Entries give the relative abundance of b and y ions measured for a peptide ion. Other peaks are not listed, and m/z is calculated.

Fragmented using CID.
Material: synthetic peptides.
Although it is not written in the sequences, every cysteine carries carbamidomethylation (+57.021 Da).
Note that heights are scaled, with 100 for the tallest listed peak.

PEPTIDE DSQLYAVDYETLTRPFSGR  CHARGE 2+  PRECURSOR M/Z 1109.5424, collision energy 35
```
444.209,3 "b4+"
517.791,5 "y9++"
563.294,11 "y5+"
607.272,1 "b5+"
663.844,58 "y11++"
678.309,2 "b6+"
719.395,2 "y6+"
721.357,6 "y12++"
770.891,4 "y13++"
777.378,3 "b7+"
806.410,2 "y14++"
828.399,1 "b14++"
887.942,1 "y15++"
933.526,2 "y8+"
1008.513,1 "y17++"
1034.574,15 "y9+"
1052.029,100 "y18++"
1055.468,7 "b9+"
1163.617,2 "y10+"
1184.511,3 "b10+"
1326.680,21 "y11+"
1441.707,1 "y12+"
1540.775,5 "y13+"
1611.812,3 "y14+"
1655.791,6 "b14+"
1774.876,2 "y15+"
1899.912,1 "b16+"
1986.944,1 "b17+"
```

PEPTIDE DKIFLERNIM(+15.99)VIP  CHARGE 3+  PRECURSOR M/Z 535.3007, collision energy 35
```
179.110,1 "b3++"
229.155,2 "y2+"
244.129,5 "b2+"
309.186,1 "b5++"
328.223,1 "y3+"
357.213,1 "b3+"
373.708,1 "b6++"
451.758,1 "b7++"
475.258,1 "y4+"
494.268,1 "y8++"
508.780,1 "b8++"
550.810,1 "y9++"
565.322,1 "b9++"
588.343,1 "y5+"
617.366,1 "b5+"
638.840,16 "b10++"
680.886,1 "y11++"
688.374,100 "b11++"
744.916,21 "b12++"
744.934,21 "y12++"
858.487,1 "y7+"
902.509,1 "b7+"
1016.552,1 "b8+"
1100.613,1 "y9+"
1129.636,1 "b9+"
1247.682,1 "y10+"
1375.740,1 "b11+"
```

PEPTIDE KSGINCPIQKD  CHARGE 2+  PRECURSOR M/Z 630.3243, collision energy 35
```
216.134,2 "b2+"
262.140,18 "y2+"
273.156,1 "b3+"
330.660,1 "b6++"
379.187,1 "b7++"
386.240,8 "b4+"
390.198,5 "y3+"
435.729,3 "b8++"
494.250,1 "y8++"
500.283,10 "b5+"
503.282,2 "y4+"
522.761,6 "y9++"
563.805,100 "b10++"
566.277,4 "y10++"
600.335,20 "y5+"
660.313,19 "b6+"
757.366,1 "b7+"
760.366,23 "y6+"
870.450,55 "b8+"
874.409,17 "y7+"
987.493,2 "y8+"
998.509,88 "b9+"
1044.514,12 "y9+"
1126.604,1 "b10+"
1131.546,30 "y10+"
```

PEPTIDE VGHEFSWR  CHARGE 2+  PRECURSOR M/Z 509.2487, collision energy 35
```
157.097,1 "b2+"
175.119,1 "y1+"
212.103,1 "b4++"
294.156,8 "b3+"
298.153,1 "y4++"
329.153,1 "b6++"
361.198,2 "y2+"
422.193,2 "b7++"
423.199,7 "b4+"
431.204,100 "y6++"
448.230,6 "y3+"
459.714,28 "y7++"
570.267,3 "b5+"
595.299,24 "y4+"
657.299,1 "b6+"
724.341,28 "y5+"
843.378,1 "b7+"
861.400,2 "y6+"
918.422,1 "y7+"
```

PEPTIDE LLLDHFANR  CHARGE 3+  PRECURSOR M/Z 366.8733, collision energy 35
```
175.119,1 "y1+"
180.603,1 "y3++"
227.175,44 "b2+"
254.137,3 "y4++"
289.162,1 "y2+"
296.676,2 "b5++"
340.259,1 "b3+"
360.199,1 "y3+"
370.211,1 "b6++"
405.729,1 "b7++"
436.722,100 "y7++"
455.286,1 "b4+"
462.751,1 "b8++"
493.264,82 "y8++"
507.267,4 "y4+"
592.345,1 "b5+"
644.326,1 "y5+"
759.353,1 "y6+"
```

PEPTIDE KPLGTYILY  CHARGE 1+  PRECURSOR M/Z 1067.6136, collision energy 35
```
339.239,3 "b3+"
396.261,1 "b4+"
408.249,1 "y3+"
497.308,4 "b5+"
571.313,1 "y4+"
660.372,17 "b6+"
672.360,1 "y5+"
729.382,3 "y6+"
773.456,59 "b7+"
842.466,7 "y7+"
886.540,100 "b8+"
939.519,11 "y8+"
```

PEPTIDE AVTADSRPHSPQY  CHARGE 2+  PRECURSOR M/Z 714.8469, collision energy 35
```
272.160,2 "b3+"
310.140,4 "y2+"
343.198,1 "b4+"
351.182,1 "b7++"
364.672,1 "y6++"
407.193,49 "y3+"
458.225,7 "b5+"
468.238,1 "b9++"
486.238,6 "y8++"
494.225,22 "y4+"
511.754,4 "b10++"
543.752,2 "y9++"
545.257,4 "b6+"
560.281,3 "b11++"
579.270,7 "y10++"
624.310,52 "b12++"
629.794,50 "y11++"
631.283,4 "y5+"
679.328,4 "y12++"
701.358,38 "b7+"
728.336,20 "y6+"
798.410,3 "b8+"
884.437,6 "y7+"
935.469,49 "b9+"
971.469,31 "y8+"
1022.501,100 "b10+"
1086.496,15 "y9+"
1119.554,1 "b11+"
1157.533,7 "y10+"
1247.613,1 "b12+"
1258.581,11 "y11+"
```

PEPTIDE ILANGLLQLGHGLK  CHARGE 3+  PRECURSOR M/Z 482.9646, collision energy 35
```
147.113,1 "y1+"
227.175,6 "b2+"
256.153,1 "y5++"
260.197,1 "y2+"
298.213,1 "b3+"
312.695,1 "y6++"
317.218,1 "y3+"
376.724,1 "y7++"
412.255,1 "b4+"
433.266,1 "y8++"
454.277,1 "y4+"
469.277,1 "b5+"
489.808,1 "y9++"
511.299,1 "y5+"
518.319,1 "y10++"
565.838,1 "b11++"
575.341,2 "y11++"
582.361,1 "b6+"
594.348,1 "b12++"
610.859,100 "y12++"
624.383,1 "y6+"
650.890,1 "b13++"
667.401,20 "y13++"
695.445,1 "b7+"
752.441,1 "y7+"
823.504,1 "b8+"
865.525,1 "y8+"
936.588,1 "b9+"
978.609,1 "y9+"
993.609,1 "b10+"
1035.631,1 "y10+"
1187.690,1 "b12+"
```